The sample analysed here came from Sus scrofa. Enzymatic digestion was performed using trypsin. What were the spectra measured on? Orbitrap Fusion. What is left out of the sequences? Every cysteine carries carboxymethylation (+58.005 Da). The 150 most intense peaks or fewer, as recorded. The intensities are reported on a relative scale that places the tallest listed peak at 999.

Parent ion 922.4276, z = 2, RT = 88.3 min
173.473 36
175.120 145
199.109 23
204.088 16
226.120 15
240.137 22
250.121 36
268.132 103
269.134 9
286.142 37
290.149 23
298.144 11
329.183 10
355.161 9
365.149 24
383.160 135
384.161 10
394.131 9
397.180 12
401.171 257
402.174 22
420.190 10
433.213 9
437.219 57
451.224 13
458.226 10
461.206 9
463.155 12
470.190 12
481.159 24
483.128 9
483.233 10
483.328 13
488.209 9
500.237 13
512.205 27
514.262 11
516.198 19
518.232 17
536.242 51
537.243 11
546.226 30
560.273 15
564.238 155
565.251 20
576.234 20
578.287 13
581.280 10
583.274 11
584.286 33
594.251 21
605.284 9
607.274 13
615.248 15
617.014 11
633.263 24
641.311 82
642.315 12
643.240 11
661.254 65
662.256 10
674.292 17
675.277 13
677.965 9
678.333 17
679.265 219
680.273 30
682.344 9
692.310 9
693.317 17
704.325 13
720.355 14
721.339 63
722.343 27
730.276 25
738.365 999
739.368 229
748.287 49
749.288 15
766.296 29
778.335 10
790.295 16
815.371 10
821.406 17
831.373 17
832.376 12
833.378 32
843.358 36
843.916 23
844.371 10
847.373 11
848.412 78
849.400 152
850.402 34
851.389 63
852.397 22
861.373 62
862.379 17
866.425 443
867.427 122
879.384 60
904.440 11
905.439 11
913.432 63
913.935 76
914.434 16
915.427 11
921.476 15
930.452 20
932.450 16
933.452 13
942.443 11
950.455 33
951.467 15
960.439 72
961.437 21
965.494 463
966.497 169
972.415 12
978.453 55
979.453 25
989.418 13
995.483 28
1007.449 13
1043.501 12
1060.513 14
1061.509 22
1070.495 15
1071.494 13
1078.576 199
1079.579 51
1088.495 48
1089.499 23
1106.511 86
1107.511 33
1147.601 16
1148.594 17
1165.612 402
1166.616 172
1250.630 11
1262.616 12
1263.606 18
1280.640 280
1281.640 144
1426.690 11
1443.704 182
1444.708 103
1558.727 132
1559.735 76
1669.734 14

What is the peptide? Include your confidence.
[Formyl]-EKDYDSLVQPGFFDR
Assignment confidence: 0.90

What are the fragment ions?
175.12 y1+, 226.12 QP internal, 268.13 b2-H2O+, 269.13 b2-H2O+ isotope, 286.14 b2+, 290.15 y2+, 383.16 b3-H2O+, 384.16 b3-H2O+ isotope, 394.13 DYD internal, 401.17 b3+, 402.17 b3+ isotope, 420.19 y3-NH3+, 437.22 y3+, 481.16 DYDS internal, 536.24 a4+, 537.24 a4+ isotope, 546.23 b4-H2O+, 564.24 b4+, 584.29 y4+, 641.31 y5+, 642.32 y5+ isotope, 661.25 b5-H2O+, 662.26 b5-H2O+ isotope, 679.27 b5+, 680.27 b5+ isotope, 720.36 y6-H2O+, 721.34 y6-NH3+, 722.34 y6-NH3+ isotope, 738.37 y6+, 739.37 y6+ isotope, 748.29 b6-H2O+, 749.29 b6-H2O+ isotope, 766.30 b6+, 843.92 y14++, 848.41 y7-H2O+, 849.40 y7-NH3+, 850.40 y7-NH3+ isotope, 851.39 a7+, 852.40 a7+ isotope, 861.37 b7-H2O+, 862.38 b7-H2O+ isotope, 866.43 y7+, 867.43 y7+ isotope, 879.38 b7+, 913.43 precursor-H2O++, 913.94 precursor-H2O++ isotope, 914.43 precursor-H2O++ 2nd isotope, 950.46 a8+, 951.47 a8+ isotope, 960.44 b8-H2O+, 961.44 b8-H2O+ isotope, 965.49 y8+, 966.50 y8+ isotope, 978.45 b8+, 979.45 b8+ isotope, 1078.58 y9+, 1079.58 y9+ isotope, 1088.50 b9-H2O+, 1089.50 b9-H2O+ isotope, 1106.51 b9+, 1107.51 b9+ isotope, 1147.60 y10-H2O+, 1148.59 y10-NH3+, 1165.61 y10+, 1166.62 y10+ isotope, 1263.61 y11-NH3+, 1280.64 y11+, 1281.64 y11+ isotope, 1426.69 y12-NH3+, 1443.70 y12+, 1444.71 y12+ isotope, 1558.73 y13+, 1559.74 y13+ isotope

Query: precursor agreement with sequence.
The computed m/z is 922.4285; the error is therefore -1.0 ppm.